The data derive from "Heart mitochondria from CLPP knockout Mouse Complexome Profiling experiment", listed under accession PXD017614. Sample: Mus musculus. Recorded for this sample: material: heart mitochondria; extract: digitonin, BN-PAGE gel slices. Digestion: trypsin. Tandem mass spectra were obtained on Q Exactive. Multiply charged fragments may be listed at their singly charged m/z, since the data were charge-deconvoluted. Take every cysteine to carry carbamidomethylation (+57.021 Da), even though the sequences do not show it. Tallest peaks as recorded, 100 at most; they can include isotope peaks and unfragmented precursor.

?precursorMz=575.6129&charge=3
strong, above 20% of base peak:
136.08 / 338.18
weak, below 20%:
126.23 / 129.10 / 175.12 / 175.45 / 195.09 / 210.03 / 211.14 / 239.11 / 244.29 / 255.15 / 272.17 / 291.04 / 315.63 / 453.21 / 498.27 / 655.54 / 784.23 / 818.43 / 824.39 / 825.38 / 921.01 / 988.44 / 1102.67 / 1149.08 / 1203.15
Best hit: ITHTGQVYDEKDYR, 0.90
Elemental formula: C75H113N21O26
Precursor error: +0.2 ppm
Bonds covered: 5 of 13
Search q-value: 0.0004
Species: Mus musculus
Ion assignments: 136.08: immonium Y, 175.12: y1, 239.11: TH internal, 338.18: y2, 453.21: y3, 825.38: y6, 988.44: y7